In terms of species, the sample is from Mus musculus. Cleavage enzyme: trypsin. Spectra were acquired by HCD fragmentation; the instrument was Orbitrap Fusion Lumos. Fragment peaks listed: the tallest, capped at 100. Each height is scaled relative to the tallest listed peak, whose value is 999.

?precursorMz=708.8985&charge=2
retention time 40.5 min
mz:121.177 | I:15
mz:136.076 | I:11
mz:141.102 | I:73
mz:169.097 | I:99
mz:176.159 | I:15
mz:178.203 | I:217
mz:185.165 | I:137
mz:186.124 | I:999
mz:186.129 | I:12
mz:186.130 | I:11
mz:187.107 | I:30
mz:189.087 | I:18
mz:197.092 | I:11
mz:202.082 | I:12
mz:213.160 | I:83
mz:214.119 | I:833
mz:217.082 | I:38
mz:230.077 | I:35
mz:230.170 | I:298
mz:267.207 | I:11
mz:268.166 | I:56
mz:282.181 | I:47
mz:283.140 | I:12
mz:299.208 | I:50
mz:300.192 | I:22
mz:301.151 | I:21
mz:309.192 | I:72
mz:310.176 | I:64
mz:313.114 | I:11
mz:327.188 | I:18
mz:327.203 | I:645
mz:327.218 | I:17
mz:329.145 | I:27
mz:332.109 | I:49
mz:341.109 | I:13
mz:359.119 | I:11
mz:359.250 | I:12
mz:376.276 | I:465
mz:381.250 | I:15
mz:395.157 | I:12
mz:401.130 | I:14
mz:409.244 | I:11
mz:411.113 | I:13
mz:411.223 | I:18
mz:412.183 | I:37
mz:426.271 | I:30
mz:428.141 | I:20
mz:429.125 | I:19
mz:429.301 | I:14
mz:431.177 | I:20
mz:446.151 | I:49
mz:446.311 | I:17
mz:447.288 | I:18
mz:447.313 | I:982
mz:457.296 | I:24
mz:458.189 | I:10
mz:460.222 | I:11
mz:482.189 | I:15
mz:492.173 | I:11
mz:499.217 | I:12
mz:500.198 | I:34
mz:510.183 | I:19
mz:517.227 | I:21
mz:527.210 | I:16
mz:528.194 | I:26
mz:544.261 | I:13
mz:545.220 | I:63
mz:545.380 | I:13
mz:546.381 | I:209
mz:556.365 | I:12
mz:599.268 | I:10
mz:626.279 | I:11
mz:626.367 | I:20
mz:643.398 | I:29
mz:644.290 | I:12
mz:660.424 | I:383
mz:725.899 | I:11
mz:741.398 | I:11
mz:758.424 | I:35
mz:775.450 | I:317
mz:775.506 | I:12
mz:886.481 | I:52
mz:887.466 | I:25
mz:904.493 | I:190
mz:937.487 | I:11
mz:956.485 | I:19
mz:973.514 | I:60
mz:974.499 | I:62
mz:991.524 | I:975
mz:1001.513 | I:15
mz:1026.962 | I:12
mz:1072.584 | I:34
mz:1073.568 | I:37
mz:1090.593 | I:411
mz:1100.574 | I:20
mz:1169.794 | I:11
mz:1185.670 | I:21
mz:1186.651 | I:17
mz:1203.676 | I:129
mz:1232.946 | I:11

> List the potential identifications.
NVLVSEDNVAK[TMT6plex] 99%

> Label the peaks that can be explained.
int VS-H2O = 169.097, int VL-CO = 185.165, a2 = 186.124, int VS = 187.107, int SE-CO = 189.087, b2-NH3 = 197.092, int DN-CO = 202.082, int VL = 213.160, b2 = 214.119, int SE = 217.082, int DN = 230.077, cleaved tag = 230.170, int LVS-H2O = 282.181, a3 = 299.208, int LVS = 300.192, b3-H2O = 309.192, b3-NH3 = 310.176, b3 = 327.203, int DNV = 329.145, int SED = 332.109, int EDN-H2O = 341.109, int EDN = 359.119, y1-NH3 = 359.250, y1 = 376.276, b4-NH3 = 409.244, b4 = 426.271, y2-H2O = 429.301, int VSED = 431.177, int SEDN = 446.151, y2 = 447.313, int EDNV = 458.189, y3 = 546.381, y4-NH3 = 643.398, y4 = 660.424, y5-NH3 = 758.424, y5 = 775.450, y6-H2O = 886.481, y6-NH3 = 887.466, y6 = 904.493, y7-H2O = 973.514, y7-NH3 = 974.499, y7 = 991.524, y8-H2O = 1072.584, y8-NH3 = 1073.568, y8 = 1090.593, y9-H2O = 1185.670, y9-NH3 = 1186.651, y9 = 1203.676

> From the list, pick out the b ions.
b2, b3 and b4.

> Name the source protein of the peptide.
Tyrosine-protein kinase CSK (Csk, P41241), residues 319 to 329.

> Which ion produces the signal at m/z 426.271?
m/z 426.271 is identified as b4, representing the first 4 residues (NVLV), charge 1+.

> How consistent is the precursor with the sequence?
Against the calculated m/z of 708.8984, the error is +0.1 ppm.